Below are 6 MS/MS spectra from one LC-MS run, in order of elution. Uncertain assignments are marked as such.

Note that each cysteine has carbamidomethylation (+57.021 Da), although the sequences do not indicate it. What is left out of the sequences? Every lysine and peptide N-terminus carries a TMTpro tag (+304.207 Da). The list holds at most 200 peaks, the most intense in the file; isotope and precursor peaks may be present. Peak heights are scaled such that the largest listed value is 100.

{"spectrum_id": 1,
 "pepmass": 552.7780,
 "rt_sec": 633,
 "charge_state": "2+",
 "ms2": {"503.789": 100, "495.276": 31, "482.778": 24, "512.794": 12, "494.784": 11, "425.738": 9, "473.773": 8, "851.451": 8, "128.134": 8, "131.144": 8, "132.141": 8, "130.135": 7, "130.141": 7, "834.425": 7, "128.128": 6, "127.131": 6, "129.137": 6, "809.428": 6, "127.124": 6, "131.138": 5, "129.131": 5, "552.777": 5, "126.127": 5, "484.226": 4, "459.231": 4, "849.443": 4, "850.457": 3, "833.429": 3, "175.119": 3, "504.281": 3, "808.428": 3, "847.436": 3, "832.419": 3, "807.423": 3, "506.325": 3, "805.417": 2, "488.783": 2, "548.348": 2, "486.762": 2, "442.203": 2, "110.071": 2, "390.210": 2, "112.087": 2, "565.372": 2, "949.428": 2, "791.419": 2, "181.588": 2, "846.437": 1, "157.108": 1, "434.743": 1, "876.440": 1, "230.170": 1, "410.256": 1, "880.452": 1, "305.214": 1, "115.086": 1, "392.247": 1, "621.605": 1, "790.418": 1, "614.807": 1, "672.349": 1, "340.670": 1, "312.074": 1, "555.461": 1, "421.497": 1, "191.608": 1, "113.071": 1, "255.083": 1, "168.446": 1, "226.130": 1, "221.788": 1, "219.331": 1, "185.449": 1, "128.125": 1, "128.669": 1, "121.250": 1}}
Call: SRS(+79.97)AGSR - 90% or SRSAGS(+79.97)R - 5%
The doubt is over which residue is modified.
Intensity explained: 51% | Taxon: Mus musculus
Annotation, assuming the first: imm R-NH3 112.087, tag reporter 126.127, tag reporter 127.124, tag reporter 127.131, tag reporter 128.125, tag reporter 128.128, tag reporter 128.134, tag reporter 129.131, tag reporter 129.137, tag reporter 130.135, tag reporter 130.141, tag reporter 131.138, tag reporter 131.144, tag reporter 132.141, y1-H2O 157.108, y1 175.119, whole tag 305.214, y4 390.210, b1 392.247, y5-H3PO4 459.231, precursor-H3PO4^2 503.789, b2 548.348, precursor^2 552.777

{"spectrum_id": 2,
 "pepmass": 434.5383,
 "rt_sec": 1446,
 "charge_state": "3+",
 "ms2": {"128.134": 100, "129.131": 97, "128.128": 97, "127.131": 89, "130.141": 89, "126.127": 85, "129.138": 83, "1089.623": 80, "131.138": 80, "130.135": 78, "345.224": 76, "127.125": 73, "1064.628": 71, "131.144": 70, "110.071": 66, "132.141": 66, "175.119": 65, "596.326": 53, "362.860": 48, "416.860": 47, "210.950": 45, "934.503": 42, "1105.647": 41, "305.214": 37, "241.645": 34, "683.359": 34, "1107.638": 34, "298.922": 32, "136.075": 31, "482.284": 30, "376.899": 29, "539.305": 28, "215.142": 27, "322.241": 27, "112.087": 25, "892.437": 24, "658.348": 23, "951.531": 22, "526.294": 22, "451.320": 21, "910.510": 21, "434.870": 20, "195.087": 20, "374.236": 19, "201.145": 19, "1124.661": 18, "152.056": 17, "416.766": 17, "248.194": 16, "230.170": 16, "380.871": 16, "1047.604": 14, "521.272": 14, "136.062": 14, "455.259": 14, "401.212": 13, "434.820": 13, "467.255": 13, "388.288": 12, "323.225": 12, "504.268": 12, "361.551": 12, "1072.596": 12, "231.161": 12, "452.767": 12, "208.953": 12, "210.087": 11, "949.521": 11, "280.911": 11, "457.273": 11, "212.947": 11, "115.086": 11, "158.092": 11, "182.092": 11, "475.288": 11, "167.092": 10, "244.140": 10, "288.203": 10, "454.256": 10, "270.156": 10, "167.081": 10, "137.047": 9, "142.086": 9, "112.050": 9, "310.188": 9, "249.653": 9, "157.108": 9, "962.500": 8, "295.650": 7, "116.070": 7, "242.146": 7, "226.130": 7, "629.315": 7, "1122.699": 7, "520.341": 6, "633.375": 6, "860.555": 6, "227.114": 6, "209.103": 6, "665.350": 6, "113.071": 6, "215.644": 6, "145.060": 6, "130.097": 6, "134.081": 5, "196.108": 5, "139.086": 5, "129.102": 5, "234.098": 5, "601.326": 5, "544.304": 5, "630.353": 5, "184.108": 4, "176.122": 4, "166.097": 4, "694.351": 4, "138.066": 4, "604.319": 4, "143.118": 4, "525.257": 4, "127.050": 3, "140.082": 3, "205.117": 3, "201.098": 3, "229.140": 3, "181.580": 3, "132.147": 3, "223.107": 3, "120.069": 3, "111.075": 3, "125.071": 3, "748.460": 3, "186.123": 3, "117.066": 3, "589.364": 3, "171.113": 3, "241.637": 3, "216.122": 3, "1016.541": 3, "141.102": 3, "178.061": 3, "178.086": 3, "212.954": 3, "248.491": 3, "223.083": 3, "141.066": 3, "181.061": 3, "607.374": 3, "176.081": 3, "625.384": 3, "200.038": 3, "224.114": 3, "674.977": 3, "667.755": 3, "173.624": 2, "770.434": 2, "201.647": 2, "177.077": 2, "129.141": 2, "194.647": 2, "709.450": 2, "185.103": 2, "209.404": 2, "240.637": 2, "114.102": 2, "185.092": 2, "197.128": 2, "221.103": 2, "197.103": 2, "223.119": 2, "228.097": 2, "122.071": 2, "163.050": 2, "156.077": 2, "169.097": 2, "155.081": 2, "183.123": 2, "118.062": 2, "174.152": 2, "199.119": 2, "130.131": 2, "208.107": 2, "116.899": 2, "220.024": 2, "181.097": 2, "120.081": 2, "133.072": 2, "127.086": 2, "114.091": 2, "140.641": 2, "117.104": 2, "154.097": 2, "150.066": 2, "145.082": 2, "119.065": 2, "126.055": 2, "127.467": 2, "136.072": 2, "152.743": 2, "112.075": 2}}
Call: S(+79.97)M(+15.99)SGGHGLR - 98%
Intensity explained: 50% | Taxon: Mus musculus
Annotation: imm H 110.071, imm H+i 111.075, imm R-NH3 112.087, tag reporter 126.127, tag reporter 127.125, tag reporter 127.131, tag reporter 128.128, tag reporter 128.134, tag reporter 129.131, tag reporter 129.138, tag reporter 129.141, tag reporter 130.131, tag reporter 130.135, tag reporter 130.141, tag reporter 131.138, tag reporter 131.144, tag reporter 132.141, tag reporter 132.147, y1-H2O 157.108, y1-NH3 158.092, y1 175.119, y1+i 176.122, y4^2 241.645, y4^2+i 242.146, y5^2 270.156, y2 288.203, whole tag 305.214, y3 345.224, y4 482.284, b2-H3PO4 521.272, y5 539.305, y6 596.326, y7-H2O 665.350, y7 683.359

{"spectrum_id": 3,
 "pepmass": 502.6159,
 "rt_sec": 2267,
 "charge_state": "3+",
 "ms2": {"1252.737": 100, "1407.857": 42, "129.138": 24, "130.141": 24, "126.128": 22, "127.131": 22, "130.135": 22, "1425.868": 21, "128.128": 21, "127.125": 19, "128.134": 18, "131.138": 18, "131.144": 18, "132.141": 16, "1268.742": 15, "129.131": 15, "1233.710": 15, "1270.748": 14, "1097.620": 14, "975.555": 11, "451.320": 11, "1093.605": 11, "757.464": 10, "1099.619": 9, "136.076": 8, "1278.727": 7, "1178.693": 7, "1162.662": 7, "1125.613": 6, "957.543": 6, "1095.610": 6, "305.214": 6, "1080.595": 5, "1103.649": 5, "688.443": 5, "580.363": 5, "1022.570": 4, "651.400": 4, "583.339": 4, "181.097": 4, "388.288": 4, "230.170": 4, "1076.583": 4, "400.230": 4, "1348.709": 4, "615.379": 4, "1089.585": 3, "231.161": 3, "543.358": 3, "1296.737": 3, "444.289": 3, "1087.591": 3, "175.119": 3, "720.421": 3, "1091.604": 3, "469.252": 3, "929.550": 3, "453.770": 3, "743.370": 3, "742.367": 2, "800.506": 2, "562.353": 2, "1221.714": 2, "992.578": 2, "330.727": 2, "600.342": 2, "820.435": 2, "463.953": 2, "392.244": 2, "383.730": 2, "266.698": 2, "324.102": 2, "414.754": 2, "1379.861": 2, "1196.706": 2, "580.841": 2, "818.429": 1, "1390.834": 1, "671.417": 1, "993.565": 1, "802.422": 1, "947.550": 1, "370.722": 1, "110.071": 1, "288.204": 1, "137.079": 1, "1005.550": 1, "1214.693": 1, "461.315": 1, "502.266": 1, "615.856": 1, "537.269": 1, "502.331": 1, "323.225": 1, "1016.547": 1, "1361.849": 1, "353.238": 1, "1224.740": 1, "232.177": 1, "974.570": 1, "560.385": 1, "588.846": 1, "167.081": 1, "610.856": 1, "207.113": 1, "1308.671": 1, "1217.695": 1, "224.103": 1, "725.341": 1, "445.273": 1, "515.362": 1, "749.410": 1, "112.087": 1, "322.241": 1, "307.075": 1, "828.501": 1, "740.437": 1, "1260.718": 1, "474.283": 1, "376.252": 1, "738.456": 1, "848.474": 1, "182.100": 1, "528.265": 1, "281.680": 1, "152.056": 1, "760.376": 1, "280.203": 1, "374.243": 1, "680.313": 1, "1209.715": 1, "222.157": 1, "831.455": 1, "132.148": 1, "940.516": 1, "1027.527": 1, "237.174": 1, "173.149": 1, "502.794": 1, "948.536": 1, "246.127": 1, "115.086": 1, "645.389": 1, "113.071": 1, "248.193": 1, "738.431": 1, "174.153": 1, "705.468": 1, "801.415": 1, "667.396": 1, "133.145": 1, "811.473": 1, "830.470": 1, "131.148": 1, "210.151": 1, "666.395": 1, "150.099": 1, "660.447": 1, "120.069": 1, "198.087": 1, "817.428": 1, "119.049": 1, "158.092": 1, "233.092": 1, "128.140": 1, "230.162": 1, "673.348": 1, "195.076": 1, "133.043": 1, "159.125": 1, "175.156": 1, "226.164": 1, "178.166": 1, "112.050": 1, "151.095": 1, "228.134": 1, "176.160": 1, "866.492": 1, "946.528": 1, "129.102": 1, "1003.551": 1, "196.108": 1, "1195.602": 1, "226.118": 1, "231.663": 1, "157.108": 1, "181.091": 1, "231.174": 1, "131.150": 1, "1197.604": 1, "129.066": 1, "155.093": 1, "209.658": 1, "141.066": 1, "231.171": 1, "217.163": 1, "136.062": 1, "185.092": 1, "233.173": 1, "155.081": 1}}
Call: RVQS(+79.97)AEK - 90%
Intensity explained: 40%
Annotation: imm R-NH3 112.087, tag reporter 126.128, tag reporter 127.125, tag reporter 127.131, tag reporter 128.128, tag reporter 128.134, tag reporter 128.140, tag reporter 129.131, tag reporter 129.138, tag reporter 130.135, tag reporter 130.141, tag reporter 131.138, tag reporter 131.144, tag reporter 131.148, tag reporter 131.150, tag reporter 132.141, tag reporter 132.148, tag reporter 133.145, y1^2 226.164, b1^2 231.161, b1^2+i 231.663, y2-H2O^2 281.680, whole tag 305.214, b5-H3PO4^2 414.754, y1 451.320, b1 461.315, b6^2 528.265, b2-NH3 543.358, b2 560.385, y2-H2O 562.353, y2 580.363, y3 651.400, a3 660.447, b3-NH3 671.417, b3 688.443, y4-H3PO4 720.421, b4-H3PO4 757.464, b5-H3PO4 828.501, y5-H3PO4 848.474, y6-H3PO4 947.550, b6-H3PO4 957.543

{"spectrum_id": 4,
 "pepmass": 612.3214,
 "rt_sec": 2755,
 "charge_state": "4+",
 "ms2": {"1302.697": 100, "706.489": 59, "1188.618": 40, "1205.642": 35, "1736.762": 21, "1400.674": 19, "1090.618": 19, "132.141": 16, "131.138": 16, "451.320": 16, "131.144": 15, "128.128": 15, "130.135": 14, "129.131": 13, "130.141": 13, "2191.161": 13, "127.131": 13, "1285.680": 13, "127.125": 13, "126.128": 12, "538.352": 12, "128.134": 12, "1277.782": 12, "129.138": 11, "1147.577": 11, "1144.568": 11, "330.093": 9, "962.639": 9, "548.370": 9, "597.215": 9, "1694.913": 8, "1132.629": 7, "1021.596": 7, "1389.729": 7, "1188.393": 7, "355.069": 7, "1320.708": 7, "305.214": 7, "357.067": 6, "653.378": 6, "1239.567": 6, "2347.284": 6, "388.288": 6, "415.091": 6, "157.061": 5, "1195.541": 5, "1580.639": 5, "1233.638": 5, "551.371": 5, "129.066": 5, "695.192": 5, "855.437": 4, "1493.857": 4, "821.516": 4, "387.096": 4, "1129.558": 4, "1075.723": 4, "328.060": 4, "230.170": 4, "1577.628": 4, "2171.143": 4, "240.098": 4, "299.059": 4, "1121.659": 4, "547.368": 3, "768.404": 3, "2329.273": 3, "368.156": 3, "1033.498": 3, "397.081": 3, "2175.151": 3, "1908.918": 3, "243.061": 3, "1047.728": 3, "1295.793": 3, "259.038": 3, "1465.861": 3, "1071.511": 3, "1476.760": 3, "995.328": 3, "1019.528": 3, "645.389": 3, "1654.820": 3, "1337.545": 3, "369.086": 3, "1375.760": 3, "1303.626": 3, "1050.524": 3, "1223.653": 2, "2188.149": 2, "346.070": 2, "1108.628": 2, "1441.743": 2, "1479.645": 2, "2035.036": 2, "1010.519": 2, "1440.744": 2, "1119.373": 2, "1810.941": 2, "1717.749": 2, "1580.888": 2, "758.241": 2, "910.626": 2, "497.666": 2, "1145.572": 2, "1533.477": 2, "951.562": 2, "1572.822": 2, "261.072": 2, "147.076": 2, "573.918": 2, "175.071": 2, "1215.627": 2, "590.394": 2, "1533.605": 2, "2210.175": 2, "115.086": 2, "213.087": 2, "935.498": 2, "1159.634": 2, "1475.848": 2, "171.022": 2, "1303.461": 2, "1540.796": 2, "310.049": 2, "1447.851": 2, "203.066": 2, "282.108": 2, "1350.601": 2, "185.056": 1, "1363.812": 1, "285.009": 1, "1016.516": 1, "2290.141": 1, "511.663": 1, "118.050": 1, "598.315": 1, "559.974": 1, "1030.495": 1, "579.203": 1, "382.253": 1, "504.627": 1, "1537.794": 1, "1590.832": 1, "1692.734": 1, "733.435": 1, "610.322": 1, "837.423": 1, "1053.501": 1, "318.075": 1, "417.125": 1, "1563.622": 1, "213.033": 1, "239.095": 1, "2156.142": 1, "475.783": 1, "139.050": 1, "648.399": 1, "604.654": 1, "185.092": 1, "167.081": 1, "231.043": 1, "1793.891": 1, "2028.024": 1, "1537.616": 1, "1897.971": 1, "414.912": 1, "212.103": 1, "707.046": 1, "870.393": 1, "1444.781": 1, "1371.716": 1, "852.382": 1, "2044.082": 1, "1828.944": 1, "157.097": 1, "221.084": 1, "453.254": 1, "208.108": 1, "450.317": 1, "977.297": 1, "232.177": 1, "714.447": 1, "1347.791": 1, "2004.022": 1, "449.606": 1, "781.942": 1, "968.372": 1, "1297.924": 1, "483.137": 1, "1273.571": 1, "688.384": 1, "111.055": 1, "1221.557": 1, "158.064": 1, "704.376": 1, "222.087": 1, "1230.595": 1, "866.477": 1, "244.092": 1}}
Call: RKSLS(+79.97)DSESDDSK - 50% or RKS(+79.97)LSDSESDDSK - 25% or RKSLSDS(+79.97)ESDDSK - 10%
The doubt is over which residue is modified.
Taxon: Mus musculus
Annotation, assuming the first: tag reporter 126.128, tag reporter 127.125, tag reporter 127.131, tag reporter 128.128, tag reporter 128.134, tag reporter 129.131, tag reporter 129.138, tag reporter 130.135, tag reporter 130.141, tag reporter 131.138, tag reporter 131.144, tag reporter 132.141, whole tag 305.214, y1 451.320, y2 538.352, b4^2 547.368, y3 653.378, b6^2 688.384, y4 768.404, y5-H2O 837.423, y5 855.437, b3-H2O 962.639, y7-H2O 1053.501, y7 1071.511, b4-H2O 1075.723, b6-H3PO4 1277.782, b6 1375.760, b7-H2O 1444.781, b8-H3PO4 1493.857, b9-H3PO4 1580.888, b10 1793.891, b11-H3PO4 1810.941, b12-H3PO4 1897.971, b11 1908.918

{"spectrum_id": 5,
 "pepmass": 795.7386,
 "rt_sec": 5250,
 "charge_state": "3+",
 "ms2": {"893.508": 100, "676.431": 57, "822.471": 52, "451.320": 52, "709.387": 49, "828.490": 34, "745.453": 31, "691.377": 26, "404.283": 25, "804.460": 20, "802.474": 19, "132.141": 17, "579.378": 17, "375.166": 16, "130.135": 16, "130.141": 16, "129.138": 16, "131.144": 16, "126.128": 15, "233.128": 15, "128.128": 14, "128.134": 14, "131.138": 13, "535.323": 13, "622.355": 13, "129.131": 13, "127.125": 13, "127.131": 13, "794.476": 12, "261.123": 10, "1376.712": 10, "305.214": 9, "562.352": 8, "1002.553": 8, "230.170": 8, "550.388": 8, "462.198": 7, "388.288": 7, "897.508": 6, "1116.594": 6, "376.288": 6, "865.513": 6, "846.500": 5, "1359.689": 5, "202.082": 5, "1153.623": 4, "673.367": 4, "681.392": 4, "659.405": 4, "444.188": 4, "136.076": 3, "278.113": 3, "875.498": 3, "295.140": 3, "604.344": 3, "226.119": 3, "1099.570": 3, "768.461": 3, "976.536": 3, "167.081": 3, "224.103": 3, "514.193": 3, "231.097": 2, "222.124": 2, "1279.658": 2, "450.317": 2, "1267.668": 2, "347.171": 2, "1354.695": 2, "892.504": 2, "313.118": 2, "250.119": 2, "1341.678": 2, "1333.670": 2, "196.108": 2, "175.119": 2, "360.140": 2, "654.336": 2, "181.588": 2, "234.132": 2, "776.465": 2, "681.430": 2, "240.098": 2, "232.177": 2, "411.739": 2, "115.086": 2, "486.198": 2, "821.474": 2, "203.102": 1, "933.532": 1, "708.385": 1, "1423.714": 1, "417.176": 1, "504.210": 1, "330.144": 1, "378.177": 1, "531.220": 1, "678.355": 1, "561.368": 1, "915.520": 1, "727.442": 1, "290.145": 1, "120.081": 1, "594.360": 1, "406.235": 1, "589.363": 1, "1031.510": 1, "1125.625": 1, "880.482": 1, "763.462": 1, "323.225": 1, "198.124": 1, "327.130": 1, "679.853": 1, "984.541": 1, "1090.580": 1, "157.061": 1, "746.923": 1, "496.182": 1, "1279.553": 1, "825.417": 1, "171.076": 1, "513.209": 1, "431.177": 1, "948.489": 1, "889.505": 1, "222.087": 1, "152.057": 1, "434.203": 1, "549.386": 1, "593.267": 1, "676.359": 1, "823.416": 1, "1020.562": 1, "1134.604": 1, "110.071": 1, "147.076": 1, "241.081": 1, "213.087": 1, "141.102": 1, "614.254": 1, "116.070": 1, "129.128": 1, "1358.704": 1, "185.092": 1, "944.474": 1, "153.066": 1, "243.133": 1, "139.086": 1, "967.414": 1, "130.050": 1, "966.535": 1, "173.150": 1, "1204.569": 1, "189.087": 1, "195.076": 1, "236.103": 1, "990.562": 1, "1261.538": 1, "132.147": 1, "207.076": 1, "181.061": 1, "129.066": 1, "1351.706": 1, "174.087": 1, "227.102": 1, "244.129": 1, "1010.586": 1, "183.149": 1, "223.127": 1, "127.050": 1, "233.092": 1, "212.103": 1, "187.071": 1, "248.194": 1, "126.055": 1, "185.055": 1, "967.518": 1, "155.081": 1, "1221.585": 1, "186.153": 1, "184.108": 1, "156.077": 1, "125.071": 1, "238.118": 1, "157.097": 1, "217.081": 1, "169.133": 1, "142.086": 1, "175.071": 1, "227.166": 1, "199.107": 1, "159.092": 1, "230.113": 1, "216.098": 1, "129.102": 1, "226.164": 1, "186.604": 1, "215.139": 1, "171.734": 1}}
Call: VMSSLAPYNSSTS(+79.97)PQK - 60% or VMSSLAPYNSST(+79.97)SPQK - 20% or VMSSLAPYNSS(+79.97)TSPQK - 15%
The doubt is over which residue is modified.
Taxon: Mus musculus
Annotation, assuming the first: tag reporter 126.128, tag reporter 127.125, tag reporter 127.131, tag reporter 128.128, tag reporter 128.134, tag reporter 129.128, tag reporter 129.131, tag reporter 129.138, tag reporter 130.135, tag reporter 130.141, tag reporter 131.138, tag reporter 131.144, tag reporter 132.141, tag reporter 132.147, imm Y 136.076, internal SS-CO 147.076, internal SS-H2O 157.061, internal ST-H2O 171.076, internal NS-CO 174.087, internal SS 175.071, internal ST 189.087, internal PQ-CO 198.124, internal NS 202.082, internal PQ 226.119, y1^2 226.164, internal PY-CO 233.128, internal PY-CO+i 234.132, internal YN-CO 250.119, internal PY 261.123, internal YN 278.113, whole tag 305.214, internal PYN 375.166, a1 376.288, b1 404.283, y1 451.320, internal PYNS 462.198, b2 535.323, y2-H2O 561.368, y2-NH3 562.352, y2 579.378, a3 594.360, b3-H2O 604.344, b3 622.355, y3-NH3 659.405, y3 676.431, a4 681.392, b4-H2O 691.377, b4 709.387, y4-H3PO4 745.453, a5 794.476, b5-H2O 804.460, b5 822.471, y4-H2O 825.417, y5-H3PO4 846.500, a6 865.513, b6-H2O 875.498, b6 893.508, y6-H3PO4 933.532, y5 944.474, b7 990.562, y7-H3PO4 1020.562, y6 1031.510, a8 1125.625, y8-H3PO4 1134.604, b8 1153.623, b9 1267.668, b10 1354.695, b11-H2O 1423.714

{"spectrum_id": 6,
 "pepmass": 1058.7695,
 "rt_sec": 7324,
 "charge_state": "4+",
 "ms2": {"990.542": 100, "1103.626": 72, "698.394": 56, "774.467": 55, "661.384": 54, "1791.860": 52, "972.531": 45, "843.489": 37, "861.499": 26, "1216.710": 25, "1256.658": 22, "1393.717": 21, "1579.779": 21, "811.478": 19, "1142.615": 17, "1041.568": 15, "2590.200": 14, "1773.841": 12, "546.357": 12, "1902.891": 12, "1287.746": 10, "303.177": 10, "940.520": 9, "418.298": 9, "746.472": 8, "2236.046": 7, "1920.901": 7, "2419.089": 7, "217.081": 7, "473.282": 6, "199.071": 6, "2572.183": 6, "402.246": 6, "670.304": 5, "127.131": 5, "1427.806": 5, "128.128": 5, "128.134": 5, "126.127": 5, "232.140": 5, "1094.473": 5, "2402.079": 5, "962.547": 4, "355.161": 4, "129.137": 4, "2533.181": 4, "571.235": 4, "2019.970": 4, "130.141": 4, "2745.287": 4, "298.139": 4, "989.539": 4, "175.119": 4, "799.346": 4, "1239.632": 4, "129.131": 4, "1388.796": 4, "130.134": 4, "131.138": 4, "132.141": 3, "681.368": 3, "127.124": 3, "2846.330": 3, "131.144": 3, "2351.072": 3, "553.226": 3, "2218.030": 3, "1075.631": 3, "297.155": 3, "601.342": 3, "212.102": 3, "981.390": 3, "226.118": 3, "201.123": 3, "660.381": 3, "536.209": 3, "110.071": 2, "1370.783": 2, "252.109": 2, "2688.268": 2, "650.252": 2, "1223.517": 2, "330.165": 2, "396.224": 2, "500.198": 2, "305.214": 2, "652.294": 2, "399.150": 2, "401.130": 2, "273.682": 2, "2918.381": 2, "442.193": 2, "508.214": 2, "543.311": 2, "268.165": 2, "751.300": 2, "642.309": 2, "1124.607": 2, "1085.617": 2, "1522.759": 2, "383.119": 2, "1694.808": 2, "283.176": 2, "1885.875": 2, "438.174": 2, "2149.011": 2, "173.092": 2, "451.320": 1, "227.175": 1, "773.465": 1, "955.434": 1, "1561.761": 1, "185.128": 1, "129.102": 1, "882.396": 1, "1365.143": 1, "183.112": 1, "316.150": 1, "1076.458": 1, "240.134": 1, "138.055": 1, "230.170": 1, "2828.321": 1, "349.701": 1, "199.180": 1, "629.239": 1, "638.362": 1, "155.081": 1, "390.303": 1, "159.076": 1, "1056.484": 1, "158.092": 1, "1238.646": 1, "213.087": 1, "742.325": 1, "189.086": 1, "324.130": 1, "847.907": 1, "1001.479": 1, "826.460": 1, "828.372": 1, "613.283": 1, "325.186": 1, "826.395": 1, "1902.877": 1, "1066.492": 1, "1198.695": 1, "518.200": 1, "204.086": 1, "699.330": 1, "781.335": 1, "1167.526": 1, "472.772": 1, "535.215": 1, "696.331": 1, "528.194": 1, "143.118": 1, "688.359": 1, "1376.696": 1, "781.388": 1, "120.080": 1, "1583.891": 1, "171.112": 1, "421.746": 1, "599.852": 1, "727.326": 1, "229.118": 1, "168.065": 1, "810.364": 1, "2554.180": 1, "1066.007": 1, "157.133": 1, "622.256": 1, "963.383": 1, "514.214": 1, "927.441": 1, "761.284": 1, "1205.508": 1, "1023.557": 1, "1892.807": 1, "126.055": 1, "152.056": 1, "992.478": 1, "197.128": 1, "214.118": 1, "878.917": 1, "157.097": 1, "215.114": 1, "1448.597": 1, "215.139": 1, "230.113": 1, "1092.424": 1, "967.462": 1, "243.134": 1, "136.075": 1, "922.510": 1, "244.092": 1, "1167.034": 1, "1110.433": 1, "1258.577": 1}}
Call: LQDISELLATGVGLS(+79.97)DSEVEPDGEHNTTELPQAVAGR - 85% or LQDISELLATGVGLSDS(+79.97)EVEPDGEHNTTELPQAVAGR - 10%
The doubt is over which residue is modified.
Intensity explained: 87% | Taxon: Mus musculus
Annotation, assuming the first: imm H 110.071, tag reporter 126.127, tag reporter 127.124, tag reporter 127.131, tag reporter 128.128, tag reporter 128.134, internal GV-CO 129.102, tag reporter 129.131, tag reporter 129.137, tag reporter 130.134, tag reporter 130.141, tag reporter 131.138, tag reporter 131.144, tag reporter 132.141, internal GL-CO 143.118, internal AT-H2O 155.081, internal GV 157.097, internal LA-CO 157.133, y1-NH3 158.092, internal TG 159.076, internal GL 171.112, internal AT 173.092, y1 175.119, internal IS-H2O 183.112, internal LA 185.128, internal SE-CO 189.086, internal SE-H2O 199.071, internal LL-CO 199.180, internal IS 201.123, internal ATG-H2O 212.102, internal PD 213.087, internal GVG 214.118, y2-NH3 215.114, internal EL-CO 215.139, internal SE 217.081, internal PQ 226.118, internal LL 227.175, internal DI 229.118, internal ATG 230.113, y2 232.140, internal EL 243.134, internal QD 244.092, internal HN 252.109, internal PQA 297.155, internal DIS-H2O 298.139, y3 303.177, whole tag 305.214, internal DIS 316.150, internal GEH 324.130, internal ISE 330.165, y7^2 349.701, a1 390.303, internal PQAV 396.224, internal EPDG 399.150, y4 402.246, b1 418.298, internal GEHN 438.174, y5 473.282, internal PDGEH 536.209, b2 546.357, y6 601.342, internal PDGEHN 650.252, b3 661.384, y7-NH3 681.368, y13-H2O^2 688.359, y7 698.394, a4 746.472, b4 774.467, y15-H2O^2 781.388, y8 811.478, b5-H2O 843.489, y16^2 847.907, b5 861.499, y9-H2O 922.510, y9 940.520, a6 962.547, b6-H2O 972.531, b6 990.542, y19-H2O^2 1001.479, y10-H2O 1023.557, y10 1041.568, y20-H2O^2 1066.007, y20-NH3^2 1066.492, a7 1075.631, b7-H2O 1085.617, b7 1103.626, y11-H2O 1124.607, y11 1142.615, y22-H2O^2 1167.034, y22-H2O^2+i 1167.526, b8-H2O 1198.695, b8 1216.710, y12-H2O 1238.646, y12-NH3 1239.632, y12 1256.658, b9 1287.746, b10-H2O 1370.783, y13-NH3 1376.696, b10 1388.796, y13 1393.717, b11-H2O 1427.806, y14 1522.759, y15-H2O 1561.761, y15 1579.779, b13-H2O 1583.891, y16 1694.808, y17-H2O 1773.841, y17 1791.860, y18-H2O 1902.891, y18 1920.901, y19 2019.970, y20 2149.011, y21-H2O 2218.030, y21 2236.046, y22 2351.072, y24-H3PO4 2533.181, y25-H3PO4 2590.200, y29-H3PO4 2918.381

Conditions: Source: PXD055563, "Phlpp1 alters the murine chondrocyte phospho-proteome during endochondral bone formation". Taxonomy: Mus musculus. Sample conditions: material: chondrocytes; extract: phosphopeptide enriched (Fe-NTA); fraction: 10. Digestion was done with trypsin. MS instrument: Orbitrap Fusion Lumos.